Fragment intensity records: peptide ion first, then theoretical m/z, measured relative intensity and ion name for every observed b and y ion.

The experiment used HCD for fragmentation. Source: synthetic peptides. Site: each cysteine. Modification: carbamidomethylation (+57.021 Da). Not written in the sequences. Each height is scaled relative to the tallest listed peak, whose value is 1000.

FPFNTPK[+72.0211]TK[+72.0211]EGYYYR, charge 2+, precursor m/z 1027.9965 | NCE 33
1810.865 , 103 = y13 / 1663.796 , 133 = y12 / 1549.753 , 154 = y11 /
1448.706 , 1000 = y10 / 1351.653 , 78 = y9 / 1151.537 , 258 = y8 /
1050.489 , 121 = y7 / 954.462 , 42 = y14²⁺ / 850.373 , 107 = y6 /
775.380 , 27 = y11²⁺ / 724.856 , 150 = y10²⁺ / 721.330 , 173 = y5 /
664.309 , 20 = y4 / 607.287 , 56 = b5 / 506.240 , 71 = b4 /
501.246 , 64 = y3 / 392.197 , 81 = b3 / 338.182 , 57 = y2 /
245.128 , 284 = b2 / 175.119 , 96 = y1

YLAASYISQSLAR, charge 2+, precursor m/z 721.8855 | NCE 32
1279.700 , 20 = y12 / 1166.616 , 876 = y11 / 1095.579 , 315 = y10 /
1024.542 , 743 = y9 / 937.510 , 408 = y8 / 774.447 , 264 = y7 /
661.363 , 588 = y6 / 640.354 , 16 = y12²⁺ / 574.331 , 152 = y5 /
446.272 , 74 = y4 / 348.192 , 659 = b3 / 277.155 , 829 = b2 /
175.119 , 1000 = y1

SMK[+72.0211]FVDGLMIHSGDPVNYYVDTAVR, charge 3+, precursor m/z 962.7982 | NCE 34
1805.882 , 38 = y16 / 1692.798 , 249 = y15 / 1555.739 , 418 = y14 /
1468.707 , 246 = y13 / 1411.685 , 80 = y12 / 1296.658 , 912 = y11 /
1234.599 , 114 = y22²⁺ / 1161.065 , 123 = y21²⁺ / 1111.531 , 88 = y20²⁺ /
1100.537 , 334 = y9 / 1054.017 , 98 = y19²⁺ / 986.494 , 179 = y8 /
968.965 , 51 = y17²⁺ / 903.444 , 80 = y16²⁺ / 846.902 , 186 = y15²⁺ /
823.431 , 250 = y7 / 660.367 , 223 = y6 / 648.833 , 37 = y11²⁺ /
566.264 , 87 = b4 / 561.299 , 202 = y5 / 446.272 , 564 = y4 /
419.196 , 1000 = b3 / 419.194 , 1000 = b7²⁺ / 345.224 , 34 = y3 /
219.080 , 101 = b2 / 175.119 , 301 = y1

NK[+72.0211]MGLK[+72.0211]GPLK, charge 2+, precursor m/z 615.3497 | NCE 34
1115.649 , 34 = y9 / 915.533 , 1000 = y8 / 816.428 , 11 = b6 /
784.493 , 770 = y7 / 727.471 , 92 = y6 / 614.387 , 231 = y5 /
558.328 , 38 = y9²⁺ / 503.228 , 36 = b4 / 446.207 , 109 = b3 /
414.271 , 457 = y4 / 357.250 , 174 = y3 / 315.166 , 683 = b2 /
260.197 , 24 = y2 / 147.113 , 130 = y1

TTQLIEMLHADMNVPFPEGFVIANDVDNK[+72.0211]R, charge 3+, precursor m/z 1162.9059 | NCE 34
1889.939 , 141 = y16 / 1792.886 , 94 = y15 / 1645.818 , 340 = y14 /
1597.771 , 525 = b14 / 1548.765 , 114 = y13 / 1499.720 , 319 = b27²⁺ /
1498.703 , 397 = b13 / 1419.723 , 290 = y12 / 1384.660 , 115 = b12 /
1362.701 , 197 = y11 / 1253.620 , 159 = b11 / 1215.633 , 396 = y10 /
1138.593 , 202 = b10 / 1117.549 , 463 = y19²⁺ / 1116.564 , 870 = y9 /
1067.555 , 152 = b9 / 1003.480 , 1000 = y8 / 932.443 , 395 = y7 /
823.413 , 221 = y14²⁺ / 818.400 , 149 = y6 / 774.886 , 84 = y13²⁺ /
703.373 , 394 = y5 / 604.305 , 160 = y4 / 489.278 , 503 = y3 /
444.245 , 186 = b4 / 331.161 , 114 = b3 / 175.119 , 362 = y1

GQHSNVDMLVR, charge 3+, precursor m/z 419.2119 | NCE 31
869.357 , 36 = b8 / 846.450 , 8 = y7 / 738.317 , 113 = b7 /
732.407 , 26 = y6 / 633.339 , 623 = y5 / 623.290 , 184 = b6 /
535.774 , 10 = y9²⁺ / 524.221 , 255 = b5 / 518.312 , 1000 = y4 /
410.178 , 77 = b4 / 387.271 , 752 = y3 / 369.662 , 30 = b7²⁺ /
323.146 , 111 = b3 / 312.148 , 31 = b6²⁺ / 274.187 , 510 = y2 /
259.660 , 55 = y4²⁺ / 194.139 , 28 = y3²⁺ / 186.087 , 71 = b2 /
175.119 , 809 = y1 / 137.597 , 12 = y2²⁺

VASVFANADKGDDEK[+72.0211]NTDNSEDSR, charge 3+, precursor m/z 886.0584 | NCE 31
1896.769 , 26 = y16 / 1781.742 , 43 = y15 / 1733.798 , 16 = b16 /
1653.647 , 153 = y14 / 1596.626 , 16 = y13 / 1481.599 , 32 = y12 /
1366.572 , 146 = y11 / 1290.596 , 147 = b13 / 1243.531 , 113 = y22²⁺ /
1237.529 , 105 = y10 / 1200.015 , 16 = y21²⁺ / 1150.481 , 687 = y20²⁺ /
1076.947 , 266 = y19²⁺ / 1041.428 , 61 = y18²⁺ / 1037.413 , 858 = y9 /
984.407 , 43 = y17²⁺ / 948.888 , 210 = y16²⁺ / 923.370 , 433 = y8 /
891.375 , 151 = y15²⁺ / 875.426 , 23 = b9 / 827.327 , 10 = y14²⁺ /
810.381 , 46 = b15²⁺ / 707.295 , 501 = y6 / 593.253 , 261 = y5 /
575.319 , 26 = b6 / 506.221 , 181 = y4 / 377.178 , 248 = y3 /
357.213 , 131 = b4 / 262.151 , 1000 = y2 / 258.145 , 663 = b3 /
175.119 , 590 = y1 / 171.113 , 856 = b2

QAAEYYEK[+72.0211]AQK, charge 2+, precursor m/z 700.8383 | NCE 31
1272.611 , 246 = y10 / 1254.564 , 11 = b10 / 1201.573 , 701 = y9 /
1130.536 , 431 = y8 / 1126.505 , 31 = b9 / 1001.494 , 714 = y7 /
838.430 , 1000 = y6 / 726.309 , 29 = b6 / 675.367 , 799 = y5 /
601.290 , 59 = y9²⁺ / 546.325 , 506 = y4 / 419.719 , 76 = y6²⁺ /
400.183 , 134 = b4 / 346.208 , 530 = y3 / 275.171 , 302 = y2 /
271.140 , 295 = b3 / 200.103 , 716 = b2 / 147.113 , 780 = y1 /
136.074 , 487 = Y immonium

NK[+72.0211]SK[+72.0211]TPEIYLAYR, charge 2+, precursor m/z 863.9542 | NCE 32
1412.742 , 123 = y11 / 1325.710 , 17 = y10 / 1125.594 , 268 = y9 /
1042.542 , 30 = b8 / 1024.546 , 628 = y8 / 929.457 , 33 = b7 /
927.493 , 105 = y7 / 800.415 , 11 = b6 / 798.451 , 175 = y6 /
703.362 , 84 = b5 / 685.367 , 157 = y5 / 603.306 , 35 = b9²⁺ /
563.301 , 66 = y9²⁺ / 522.303 , 63 = y4 / 464.250 , 20 = y7²⁺ /
409.219 , 143 = y3 / 402.198 , 171 = b3 / 338.182 , 128 = y2 /
315.166 , 1000 = b2 / 175.119 , 486 = y1

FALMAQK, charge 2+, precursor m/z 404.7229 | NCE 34
661.370 , 125 = y6 / 590.333 , 126 = y5 / 477.249 , 156 = y4 /
346.208 , 152 = y3 / 332.197 , 63 = b3 / 275.171 , 99 = y2 /
219.113 , 146 = b2 / 147.113 , 1000 = y1

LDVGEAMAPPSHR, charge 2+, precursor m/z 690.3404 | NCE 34
1266.590 , 24 = y12 / 1151.563 , 56 = y11 / 1052.494 , 380 = y10 /
995.473 , 113 = y9 / 866.430 , 460 = y8 / 795.393 , 373 = y7 /
716.328 , 22 = b7 / 664.353 , 458 = y6 / 593.315 , 1000 = y5 /
585.288 , 52 = b6 / 576.285 , 93 = y11²⁺ / 526.751 , 13 = y10²⁺ /
514.251 , 28 = b5 / 496.263 , 87 = y4 / 399.210 , 11 = y3 /
398.200 , 13 = y7²⁺ / 385.208 , 28 = b4 / 328.187 , 20 = b3 /
312.178 , 42 = y2 / 229.118 , 176 = b2 / 175.119 , 148 = y1

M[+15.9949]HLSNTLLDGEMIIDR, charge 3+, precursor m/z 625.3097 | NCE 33
1061.530 , 437 = y9 / 948.445 , 668 = y8 / 926.476 , 67 = b8 /
850.405 , 67 = b15²⁺ / 833.419 , 497 = y7 / 813.392 , 283 = b7 /
776.397 , 82 = y6 / 700.308 , 523 = b6 / 647.354 , 390 = y5 /
614.287 , 55 = b11²⁺ / 599.261 , 84 = b5 / 516.314 , 455 = y4 /
407.200 , 52 = b7²⁺ / 403.230 , 390 = y3 / 398.186 , 120 = b3 /
350.658 , 147 = b6²⁺ / 290.146 , 199 = y2 / 285.102 , 129 = b2 /
175.119 , 1000 = y1

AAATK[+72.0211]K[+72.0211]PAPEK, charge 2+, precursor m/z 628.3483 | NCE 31
1184.652 , 7 = y10 / 1113.615 , 197 = y9 / 1042.578 , 313 = y8 /
980.541 , 1 = b9 / 941.530 , 238 = y7 / 812.451 , 9 = b7 /
741.414 , 559 = y6 / 715.398 , 60 = b6 / 592.830 , 19 = y10²⁺ /
557.311 , 75 = y9²⁺ / 541.298 , 1000 = y5 / 521.793 , 198 = y8²⁺ /
515.282 , 70 = b5 / 471.269 , 150 = y7²⁺ / 444.245 , 186 = y4 /
373.208 , 891 = y3 / 371.211 , 75 = y6²⁺ / 358.203 , 5 = b6²⁺ /
315.166 , 85 = b4 / 276.155 , 94 = y2 / 258.145 , 104 = b5²⁺ /
214.119 , 227 = b3 / 147.113 , 241 = y1 / 143.081 , 672 = b2

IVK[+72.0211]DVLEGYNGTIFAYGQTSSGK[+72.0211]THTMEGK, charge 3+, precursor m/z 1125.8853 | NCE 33
1683.764 , 361 = y15 / 1520.701 , 874 = y14 / 1335.621 , 606 = y12 /
1318.600 , 375 = y24²⁺ / 951.439 , 382 = y17²⁺ / 803.372 , 780 = y7 /
702.324 , 393 = y6 / 627.371 , 594 = b5 / 528.303 , 1000 = b4 /
413.276 , 658 = b3 / 213.160 , 483 = b2 / 147.113 , 369 = y1